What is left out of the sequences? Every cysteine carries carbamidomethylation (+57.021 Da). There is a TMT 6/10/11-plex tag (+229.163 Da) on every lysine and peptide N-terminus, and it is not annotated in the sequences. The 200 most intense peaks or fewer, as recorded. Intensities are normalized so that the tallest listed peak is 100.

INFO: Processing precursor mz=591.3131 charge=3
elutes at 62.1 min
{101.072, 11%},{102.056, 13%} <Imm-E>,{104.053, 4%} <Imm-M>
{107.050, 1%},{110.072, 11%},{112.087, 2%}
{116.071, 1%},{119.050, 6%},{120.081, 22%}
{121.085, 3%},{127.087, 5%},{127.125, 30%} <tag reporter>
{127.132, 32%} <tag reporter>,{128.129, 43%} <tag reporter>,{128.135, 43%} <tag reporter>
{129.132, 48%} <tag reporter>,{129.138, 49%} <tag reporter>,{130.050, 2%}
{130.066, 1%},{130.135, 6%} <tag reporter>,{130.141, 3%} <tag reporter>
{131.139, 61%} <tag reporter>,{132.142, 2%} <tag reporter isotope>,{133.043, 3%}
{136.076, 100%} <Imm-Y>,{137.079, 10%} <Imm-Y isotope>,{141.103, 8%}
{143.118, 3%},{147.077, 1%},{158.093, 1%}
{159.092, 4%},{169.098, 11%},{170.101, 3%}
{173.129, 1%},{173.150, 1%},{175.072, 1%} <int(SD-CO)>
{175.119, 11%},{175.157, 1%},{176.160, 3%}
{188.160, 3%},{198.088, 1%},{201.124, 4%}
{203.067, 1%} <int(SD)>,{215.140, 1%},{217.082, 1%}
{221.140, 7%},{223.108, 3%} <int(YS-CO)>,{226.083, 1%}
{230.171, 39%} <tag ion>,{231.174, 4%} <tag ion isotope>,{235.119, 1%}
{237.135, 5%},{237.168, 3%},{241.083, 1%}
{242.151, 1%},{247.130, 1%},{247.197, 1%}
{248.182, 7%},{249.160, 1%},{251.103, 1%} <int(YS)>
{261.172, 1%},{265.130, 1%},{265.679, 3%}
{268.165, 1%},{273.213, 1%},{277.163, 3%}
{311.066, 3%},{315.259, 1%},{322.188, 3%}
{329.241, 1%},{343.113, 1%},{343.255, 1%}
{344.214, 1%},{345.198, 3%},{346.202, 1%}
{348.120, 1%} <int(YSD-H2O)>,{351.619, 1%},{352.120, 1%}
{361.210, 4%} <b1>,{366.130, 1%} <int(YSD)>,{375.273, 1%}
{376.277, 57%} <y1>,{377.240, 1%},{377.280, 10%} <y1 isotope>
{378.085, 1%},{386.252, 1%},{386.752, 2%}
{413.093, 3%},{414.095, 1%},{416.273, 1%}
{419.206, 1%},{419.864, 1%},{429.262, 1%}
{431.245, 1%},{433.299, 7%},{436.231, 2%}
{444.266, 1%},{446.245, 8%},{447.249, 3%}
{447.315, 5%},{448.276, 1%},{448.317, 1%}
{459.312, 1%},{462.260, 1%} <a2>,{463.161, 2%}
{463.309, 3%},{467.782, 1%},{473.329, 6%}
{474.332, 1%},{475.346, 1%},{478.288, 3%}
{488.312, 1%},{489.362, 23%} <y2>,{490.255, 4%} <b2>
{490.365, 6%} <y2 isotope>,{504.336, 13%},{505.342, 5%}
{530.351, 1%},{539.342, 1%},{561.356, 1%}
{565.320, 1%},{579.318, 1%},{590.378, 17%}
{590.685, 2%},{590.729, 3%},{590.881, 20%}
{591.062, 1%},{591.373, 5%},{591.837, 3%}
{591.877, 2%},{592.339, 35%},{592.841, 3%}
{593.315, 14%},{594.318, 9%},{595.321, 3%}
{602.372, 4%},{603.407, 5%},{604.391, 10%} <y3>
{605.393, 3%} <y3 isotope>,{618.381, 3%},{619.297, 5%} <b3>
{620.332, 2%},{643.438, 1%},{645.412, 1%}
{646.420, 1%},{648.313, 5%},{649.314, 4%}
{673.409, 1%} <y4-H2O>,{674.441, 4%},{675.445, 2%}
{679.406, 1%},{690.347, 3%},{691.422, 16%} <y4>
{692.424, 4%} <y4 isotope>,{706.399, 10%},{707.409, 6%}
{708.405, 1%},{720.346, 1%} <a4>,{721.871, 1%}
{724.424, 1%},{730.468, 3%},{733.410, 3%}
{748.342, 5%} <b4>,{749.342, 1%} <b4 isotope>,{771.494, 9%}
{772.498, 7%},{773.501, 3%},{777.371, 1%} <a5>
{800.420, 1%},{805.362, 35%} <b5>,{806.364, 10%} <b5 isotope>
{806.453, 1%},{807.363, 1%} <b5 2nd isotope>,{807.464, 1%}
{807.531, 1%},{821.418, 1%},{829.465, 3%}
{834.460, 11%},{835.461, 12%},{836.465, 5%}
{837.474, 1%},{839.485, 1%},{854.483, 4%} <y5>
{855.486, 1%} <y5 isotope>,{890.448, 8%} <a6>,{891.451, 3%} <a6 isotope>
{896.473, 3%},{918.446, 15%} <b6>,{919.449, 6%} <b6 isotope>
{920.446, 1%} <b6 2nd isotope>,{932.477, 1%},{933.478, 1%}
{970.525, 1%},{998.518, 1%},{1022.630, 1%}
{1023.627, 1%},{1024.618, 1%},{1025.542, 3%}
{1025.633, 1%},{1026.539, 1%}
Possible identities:
1. MEEEGLYSDLK (99%)
PTMs: only the fixed ones
Monoisotopic mass: 1770.9115 Da
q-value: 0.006
From protein: T-cell surface glycoprotein CD3 zeta chain (cd247, I3JR30)
Position in protein: 61-71
Precursor neutral mass: 1770.917 Da
Stretches of unproven order: none
Apparently also in the isolation window: SNCVLEAFGNAK, charge 3, m/z 589.99; its peaks: 431.25 b2, 447.32 y2, 561.36 y3, 618.38 y4, 690.35 b4, 932.48 b6

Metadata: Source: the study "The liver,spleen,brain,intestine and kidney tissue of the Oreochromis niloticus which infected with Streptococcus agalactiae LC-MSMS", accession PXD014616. Sample origin: Oreochromis niloticus niloticus. Sample conditions: fraction: 5. Protease: trypsin. Run on Q Exactive, fragmented with HCD.